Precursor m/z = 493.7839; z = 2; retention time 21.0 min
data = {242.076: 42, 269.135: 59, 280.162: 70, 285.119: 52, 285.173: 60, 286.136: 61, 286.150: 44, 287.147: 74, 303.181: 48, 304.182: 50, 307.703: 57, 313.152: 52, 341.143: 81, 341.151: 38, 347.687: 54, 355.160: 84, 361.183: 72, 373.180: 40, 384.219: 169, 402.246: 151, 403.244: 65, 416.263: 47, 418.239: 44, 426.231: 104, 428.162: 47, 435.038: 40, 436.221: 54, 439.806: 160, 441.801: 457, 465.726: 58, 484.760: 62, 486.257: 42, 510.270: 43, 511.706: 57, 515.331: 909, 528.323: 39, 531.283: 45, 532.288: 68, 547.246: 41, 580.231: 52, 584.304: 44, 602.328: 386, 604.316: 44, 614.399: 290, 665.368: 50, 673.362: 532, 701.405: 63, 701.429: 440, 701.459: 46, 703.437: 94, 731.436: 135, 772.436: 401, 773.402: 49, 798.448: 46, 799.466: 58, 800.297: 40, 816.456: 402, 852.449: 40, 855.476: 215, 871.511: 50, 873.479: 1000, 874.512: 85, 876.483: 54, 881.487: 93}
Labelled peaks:
ion	m/z
y2 +QR	303.181
y3 +V	402.246
y4 +I	515.331
y5 +V	614.399
y5(2+)	307.703
y6 +S	701.429
y7 +D	816.456
y8 +G	873.479
b3 +IGD	286.136
y2-NH3	286.150
y7-H2O	798.448
y8-H2O	855.476
b4-H2O	355.160
Proposed sequence: IGDSVIVQR (0.99)
Modifications: none
Monoisotopic mass: 985.5556 Da
Mass error: -2.4 ppm
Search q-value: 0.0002
Measured neutral mass: 985.553 Da
Residues whose order the peaks leave open: Q8-R9
Likely interfering peptide: NVVAAGLADR [z=2] - y3 361.183, y6 602.328, y7 673.362, y8 772.436

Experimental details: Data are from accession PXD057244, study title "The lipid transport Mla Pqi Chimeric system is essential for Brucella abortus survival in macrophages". Species: Brucella abortus. The study characterises Mpc, a lipid transport complex with homology to the Mla and Pqi systems, in Brucella abortus, looking at its roles in envelope stress tolerance, macrophage survival and outer membrane vesicle lipid composition. This proteomics dataset is a Strep-tag pull-down of MpcA from a strain carrying chromosomal MpcA-StrepTag, used to identify its interaction partners. Sample conditions: material: cell lysate; extract: Strep-tag affinity pull-down of MpcA (MagStrep XT beads). The peptides come from proteins digested with trypsin. Spectra were acquired on timsTOF Pro.